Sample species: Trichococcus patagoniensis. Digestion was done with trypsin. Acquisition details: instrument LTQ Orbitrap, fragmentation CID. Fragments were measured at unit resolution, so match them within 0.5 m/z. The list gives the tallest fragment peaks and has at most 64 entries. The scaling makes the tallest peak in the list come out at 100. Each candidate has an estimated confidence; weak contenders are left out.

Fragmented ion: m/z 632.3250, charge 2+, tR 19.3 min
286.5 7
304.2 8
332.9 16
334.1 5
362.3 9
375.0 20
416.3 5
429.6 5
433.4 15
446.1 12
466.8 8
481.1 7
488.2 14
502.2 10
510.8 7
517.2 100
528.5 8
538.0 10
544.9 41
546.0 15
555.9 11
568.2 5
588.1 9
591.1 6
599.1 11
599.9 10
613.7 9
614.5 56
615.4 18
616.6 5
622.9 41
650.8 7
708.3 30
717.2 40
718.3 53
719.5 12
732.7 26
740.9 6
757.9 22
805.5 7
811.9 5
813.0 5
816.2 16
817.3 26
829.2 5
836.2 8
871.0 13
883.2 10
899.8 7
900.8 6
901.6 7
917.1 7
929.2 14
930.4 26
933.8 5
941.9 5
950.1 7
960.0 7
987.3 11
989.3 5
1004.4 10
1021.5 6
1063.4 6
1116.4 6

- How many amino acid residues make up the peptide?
  Its length is 11 residues.

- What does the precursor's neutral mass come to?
  Subtract 1.00728 from the m/z and multiply the result by 2: 1262.635 Da.

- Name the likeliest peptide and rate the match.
    ELANQGYIAER (prob. 98%)

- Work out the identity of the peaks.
  304.2 (y2 +ER), 375.0 (y3 +A), 488.2 (y4 +I), 708.3 (y6 +GY), 836.2 (y7 +Q), 1021.5 (y9 +AN), 1004.4 (y9-NH3), 1116.4 (y10-H2O), 622.9 (p-H2O(2+))